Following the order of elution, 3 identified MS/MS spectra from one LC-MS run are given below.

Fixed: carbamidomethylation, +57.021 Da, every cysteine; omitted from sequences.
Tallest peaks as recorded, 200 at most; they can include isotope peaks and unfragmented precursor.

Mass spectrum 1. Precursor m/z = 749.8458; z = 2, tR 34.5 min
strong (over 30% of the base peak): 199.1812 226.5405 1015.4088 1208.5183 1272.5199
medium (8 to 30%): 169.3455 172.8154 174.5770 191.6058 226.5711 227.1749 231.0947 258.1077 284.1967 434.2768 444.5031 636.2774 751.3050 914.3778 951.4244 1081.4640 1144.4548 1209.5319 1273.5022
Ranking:
  IIGAETYDGDAM[Oxidation]AR (confidence 0.90)
Theoretical neutral mass: 1497.6770 Da
Matched intensity: 46%
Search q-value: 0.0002
Assignments:
ion	m/z
a2	199.18
b2	227.17
int. GAE	258.11
b3	284.20
y6	636.28
y9	1015.41
y10	1144.45
y12-CH4SO	1208.52
y12-CH4SO isotope	1209.53
y12	1272.52

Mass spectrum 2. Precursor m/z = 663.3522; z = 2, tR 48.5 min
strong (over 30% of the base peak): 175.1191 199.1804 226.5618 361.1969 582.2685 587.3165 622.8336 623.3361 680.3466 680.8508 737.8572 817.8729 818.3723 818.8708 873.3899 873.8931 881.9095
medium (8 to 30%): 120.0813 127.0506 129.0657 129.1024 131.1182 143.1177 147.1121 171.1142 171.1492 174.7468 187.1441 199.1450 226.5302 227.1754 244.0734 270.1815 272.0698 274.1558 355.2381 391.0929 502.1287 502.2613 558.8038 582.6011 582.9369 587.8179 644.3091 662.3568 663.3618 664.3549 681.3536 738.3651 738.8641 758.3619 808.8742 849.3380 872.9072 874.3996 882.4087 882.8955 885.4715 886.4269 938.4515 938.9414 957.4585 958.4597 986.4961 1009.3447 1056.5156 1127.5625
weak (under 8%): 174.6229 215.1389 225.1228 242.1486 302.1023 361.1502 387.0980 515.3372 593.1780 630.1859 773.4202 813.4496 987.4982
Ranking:
  VVAVAQNPADWR (confidence 0.99)
Theoretical neutral mass: 1324.6888 Da
Matched intensity: 15%
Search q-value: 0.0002
Assignments:
ion	m/z
a2	171.15
y1	175.12
b2	199.15
b3	270.18
y2	361.20
y5	644.31
y6	758.36
y7	886.43
y8	957.46
y8 isotope	958.46
y9	1056.52
y10	1127.56

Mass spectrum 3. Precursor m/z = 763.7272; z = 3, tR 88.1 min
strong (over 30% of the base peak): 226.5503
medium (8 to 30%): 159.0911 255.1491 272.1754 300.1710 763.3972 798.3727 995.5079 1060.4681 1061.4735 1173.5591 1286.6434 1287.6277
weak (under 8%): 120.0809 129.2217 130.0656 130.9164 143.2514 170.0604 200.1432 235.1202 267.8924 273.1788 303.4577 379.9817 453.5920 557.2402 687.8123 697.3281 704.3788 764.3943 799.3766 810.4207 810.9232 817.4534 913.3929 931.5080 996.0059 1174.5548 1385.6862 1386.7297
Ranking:
  WLIEGAPHVLLFDTGSQYSR (confidence 0.90)
Theoretical neutral mass: 2288.1590 Da
Matched intensity: 48%
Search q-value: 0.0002
Assignments:
ion	m/z
imm(F)	120.08
imm(W)	159.09
int. PH	235.12
a2	272.18
a2 isotope	273.18
b2	300.17
y6	697.33
y7	798.37
y7 isotope	799.38
y14++	810.42
y14++ isotope	810.92
y8	913.39
y18++	995.51
y18++ isotope	996.01
y9	1060.47
y9 isotope	1061.47
y10	1173.56
y10 isotope	1174.55
y11	1286.64
y12	1385.69

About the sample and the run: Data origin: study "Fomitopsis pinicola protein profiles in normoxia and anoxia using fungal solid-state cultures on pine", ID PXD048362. Sampled organism(s): Fomitopsis pinicola. The digesting enzyme was trypsin. The measurements were made on Orbitrap Exploris 480.